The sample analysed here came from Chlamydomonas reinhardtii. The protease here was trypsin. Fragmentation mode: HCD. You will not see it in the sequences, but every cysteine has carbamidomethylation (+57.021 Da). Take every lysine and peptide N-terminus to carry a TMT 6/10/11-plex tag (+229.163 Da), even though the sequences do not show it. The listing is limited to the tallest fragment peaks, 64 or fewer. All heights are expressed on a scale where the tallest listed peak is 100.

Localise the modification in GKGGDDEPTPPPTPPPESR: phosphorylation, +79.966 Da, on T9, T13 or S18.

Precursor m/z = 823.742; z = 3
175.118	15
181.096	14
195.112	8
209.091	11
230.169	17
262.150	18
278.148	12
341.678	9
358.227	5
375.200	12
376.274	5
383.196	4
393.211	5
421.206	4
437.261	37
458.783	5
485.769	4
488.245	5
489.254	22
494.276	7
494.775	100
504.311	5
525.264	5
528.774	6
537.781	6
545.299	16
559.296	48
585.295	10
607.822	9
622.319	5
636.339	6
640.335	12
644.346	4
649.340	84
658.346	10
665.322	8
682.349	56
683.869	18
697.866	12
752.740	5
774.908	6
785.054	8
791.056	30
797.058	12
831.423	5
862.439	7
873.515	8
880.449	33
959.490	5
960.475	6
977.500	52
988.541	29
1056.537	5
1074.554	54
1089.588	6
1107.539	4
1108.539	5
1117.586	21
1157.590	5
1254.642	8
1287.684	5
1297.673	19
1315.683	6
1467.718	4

The modification lies on T9, hence GKGGDDEPT[Phospho]PPPTPPPESR. T9, not T13, is consistent with y8+ at 880.449, y9+ at 977.500 and y10+ at 1074.554. T9 fits y6+ at 682.349, y9+ at 977.500 and y10+ at 1074.554; the alternative, S18, fails to.

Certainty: 99%
What each peak is: 175.12: y1+, 195.11: int(PP), 230.17: whole tag, 262.15: y2+, 341.68: y6++, 383.20: y7-H2O++, 393.21: int(PPPT), 421.21: int(PPPE), 437.26: b5++, 485.77: b6-H2O++, 488.25: y4+, 489.25: y9++, 494.78: b6++, 528.77: y10-H2O++, 537.78: y10++, 559.30: b7++, 585.30: y5+, 607.82: b8++, 649.34: b9-H3PO4++, 665.32: y6-NH3+, 682.35: y6+, 697.87: b10-H3PO4++, 862.44: y8-H2O+, 873.52: b5+, 880.45: y8+, 959.49: y9-H2O+, 960.48: y9-NH3+, 977.50: y9+, 988.54: b6+, 1056.54: y10-H2O+, 1074.55: y10+, 1089.59: a7+, 1117.59: b7+, 1157.59: y11-H3PO4+, 1254.64: y12-H3PO4+, 1297.67: b9-H3PO4+